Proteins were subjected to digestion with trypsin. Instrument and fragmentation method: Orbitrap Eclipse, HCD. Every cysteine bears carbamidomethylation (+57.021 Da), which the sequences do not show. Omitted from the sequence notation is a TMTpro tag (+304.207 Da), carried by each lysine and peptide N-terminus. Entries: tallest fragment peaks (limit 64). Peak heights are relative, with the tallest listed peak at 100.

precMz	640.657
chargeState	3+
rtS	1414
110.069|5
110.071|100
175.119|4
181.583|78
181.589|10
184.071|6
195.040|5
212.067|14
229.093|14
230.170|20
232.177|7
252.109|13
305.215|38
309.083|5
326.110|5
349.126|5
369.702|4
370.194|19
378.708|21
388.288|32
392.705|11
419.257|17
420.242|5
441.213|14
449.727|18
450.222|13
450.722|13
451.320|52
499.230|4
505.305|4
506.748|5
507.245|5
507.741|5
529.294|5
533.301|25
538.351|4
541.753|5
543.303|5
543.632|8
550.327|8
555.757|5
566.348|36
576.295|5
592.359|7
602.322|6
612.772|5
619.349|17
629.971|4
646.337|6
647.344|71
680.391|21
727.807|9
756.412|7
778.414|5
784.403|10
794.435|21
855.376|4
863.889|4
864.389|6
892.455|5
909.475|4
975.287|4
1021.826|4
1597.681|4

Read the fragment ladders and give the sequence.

A precursor at m/z 640.657 with charge 3+ means a neutral mass of 1918.949 Da.

In the y series, reading runs from the C-terminus and begins at water plus a proton (19.018):
y1 451.320: +432.302 = K(+304.21)
y2 566.348: +115.028 = D
y3 680.391: +114.043 = N
y4 794.435: +114.044 = N
From: last y ion; to: whole peptide (MH+); difference: 1125.52 = residues not identified by this step

b ions in order from the N-terminus, measured from a proton (1.007):
b1 419.257: +418.250 = N with the terminal +304.21
b2 533.301: +114.044 = N
b3 647.344: +114.043 = N
b4 784.403: +137.059 = H

b 784.403 plus y 794.435 differs from the neutral mass plus two protons by 342.13 = residues not identified by this step

Sequence with mass gaps: NNNH(342.13 Da)NNDK.

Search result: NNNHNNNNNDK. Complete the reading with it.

NNN accounts for the 342.13 gap (calc. 342.129).
The peptide's calculated mass is 1918.949 Da.

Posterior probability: 0.99
Annotated peaks: Imm-H 110.071 | internal-NN 229.093 | internal-NH 252.109 | cleaved tag 305.215 | b4++ 392.705 | b1 419.257 | b5-NH3++ 441.213 | b5++ 449.727 | y1 451.320 | a2 505.305 | b6++ 506.748 | b6++ isotope 507.245 | b2 533.301 | y2 566.348 | a3 619.349 | b3 647.344 | y3 680.391 | a4 756.412 | b4 784.403 | y4 794.435